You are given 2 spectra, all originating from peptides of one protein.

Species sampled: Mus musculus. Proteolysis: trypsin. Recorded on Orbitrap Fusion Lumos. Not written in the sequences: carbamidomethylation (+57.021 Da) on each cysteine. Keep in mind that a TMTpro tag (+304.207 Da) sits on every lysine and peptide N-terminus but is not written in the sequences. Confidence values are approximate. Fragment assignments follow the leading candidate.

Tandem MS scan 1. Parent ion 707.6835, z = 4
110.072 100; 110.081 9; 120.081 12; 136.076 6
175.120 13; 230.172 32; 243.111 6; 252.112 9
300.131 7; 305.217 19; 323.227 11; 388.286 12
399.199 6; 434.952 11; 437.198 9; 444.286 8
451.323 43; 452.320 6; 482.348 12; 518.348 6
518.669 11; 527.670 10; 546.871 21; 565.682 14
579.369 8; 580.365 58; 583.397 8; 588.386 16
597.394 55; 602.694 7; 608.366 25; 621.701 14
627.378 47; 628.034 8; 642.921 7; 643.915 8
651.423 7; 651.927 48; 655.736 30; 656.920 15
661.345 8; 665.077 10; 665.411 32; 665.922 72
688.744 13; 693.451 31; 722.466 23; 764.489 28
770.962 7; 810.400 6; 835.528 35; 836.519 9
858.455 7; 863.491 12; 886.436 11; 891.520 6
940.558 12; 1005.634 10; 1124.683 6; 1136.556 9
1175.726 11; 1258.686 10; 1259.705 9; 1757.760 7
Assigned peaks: 451.32 y1, 580.37 y2, 693.45 y3, 764.49 y4, 835.53 y5, 1005.63 y7, 482.35 b3^2, 546.87 b4^2, 597.39 b5^2, 665.92 b6^2, 444.29 b6^3, 722.47 b7^2, 527.67 b8^3, 565.68 b9^3, 608.37 b10^3, 940.56 b11^2, 627.38 b11^3, 665.08 b12^3, 688.74 b13^3, 1124.68 b15^2, 588.39 b5-H2O^2, 656.92 b6-H2O^2, 243.11 NQ internal, 252.11 HN internal, 300.13 NQG internal, 110.07 Imm-H, 305.22 whole tag
Peptide candidates:
  KLLETHIHNQGLAAIEK (prob. 0.99)

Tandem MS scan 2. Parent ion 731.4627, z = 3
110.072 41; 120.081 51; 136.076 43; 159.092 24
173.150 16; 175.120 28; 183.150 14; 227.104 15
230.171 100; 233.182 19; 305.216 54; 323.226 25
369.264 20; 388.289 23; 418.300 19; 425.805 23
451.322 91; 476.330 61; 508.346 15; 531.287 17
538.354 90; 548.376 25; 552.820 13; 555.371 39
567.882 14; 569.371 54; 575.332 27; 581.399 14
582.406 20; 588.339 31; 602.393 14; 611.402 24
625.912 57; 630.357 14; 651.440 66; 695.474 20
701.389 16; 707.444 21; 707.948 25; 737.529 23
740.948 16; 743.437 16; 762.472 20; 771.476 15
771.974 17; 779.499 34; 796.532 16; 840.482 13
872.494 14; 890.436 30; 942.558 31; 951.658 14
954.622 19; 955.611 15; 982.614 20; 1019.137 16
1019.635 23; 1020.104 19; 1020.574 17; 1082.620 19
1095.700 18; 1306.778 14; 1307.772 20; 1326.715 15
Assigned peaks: 451.32 y1, 538.35 y2, 651.44 y3, 779.50 y4, 942.56 y5, 369.26 b1^2, 425.81 b2^2, 951.66 b3, 476.33 b3^2, 569.37 b4^2, 625.91 b5^2, 707.44 b6^2, 771.48 b7^2, 762.47 y4-NH3, 136.08 Imm-Y, 159.09 Imm-W, 305.22 whole tag, 707.95 b6^2 M+1, 771.97 b7^2 M+1
Peptide candidates:
  KLTWLYQLSK (prob. 0.99)

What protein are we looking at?
Cullin-1 (Cul1, Q9WTX6).

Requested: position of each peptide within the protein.
KLLETHIHNQGLAAIEK (338-354), KLTWLYQLSK (578-587).

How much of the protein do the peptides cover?
27 of its 776 residues (3%).